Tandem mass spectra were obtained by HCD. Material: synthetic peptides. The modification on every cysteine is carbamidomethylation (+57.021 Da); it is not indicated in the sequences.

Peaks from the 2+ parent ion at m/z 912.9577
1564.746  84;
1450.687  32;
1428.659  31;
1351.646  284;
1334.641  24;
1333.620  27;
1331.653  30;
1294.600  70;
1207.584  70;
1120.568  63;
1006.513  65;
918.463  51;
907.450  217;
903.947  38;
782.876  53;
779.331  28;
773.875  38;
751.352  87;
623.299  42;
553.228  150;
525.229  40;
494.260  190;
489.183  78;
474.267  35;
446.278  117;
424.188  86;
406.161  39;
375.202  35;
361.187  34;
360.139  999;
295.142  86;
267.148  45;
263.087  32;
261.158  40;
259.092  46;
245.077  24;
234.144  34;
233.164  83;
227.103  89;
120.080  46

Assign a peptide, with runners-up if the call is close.
FLGGVGSSNVGVQEPYSK (99%)

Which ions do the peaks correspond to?
- 234.144: y2 +SK
- 494.260: y4 +PY
- 623.299: y5 +E
- 751.352: y6 +Q
- 907.450: y8 +GV
- 1006.513: y9 +V
- 1120.568: y10 +N
- 1207.584: y11 +S
- 1294.600: y12 +S
- 1351.646: y13 +G
- 1450.687: y14 +V
- 1564.746: y16 +GG
- 782.876: y16²⁺
- 261.158: b2 +FL
- 375.202: b4 +GG
- 474.267: b5 +V
- 918.463: b10
- 1331.653: b14
- 1333.620: y13-H2O
- 1334.641: y13-NH3
- 773.875: y16-H2O²⁺
- 233.164: a2
- 903.947: parent-H2O²⁺
- 227.103: int. EP
- 120.080: imm F

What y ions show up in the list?
y2, y4, y5, y6, y8, y9, y10, y11, y12, y13, y14 and y16.

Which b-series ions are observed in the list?
b2, b4, b5, b10 and b14.

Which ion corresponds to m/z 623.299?
Ion: y5. m/z: 623.299. Corresponds to the last 5 residues (EPYSK), charge 1+.

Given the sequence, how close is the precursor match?
Expected m/z 912.9600; deviation -2.5 ppm.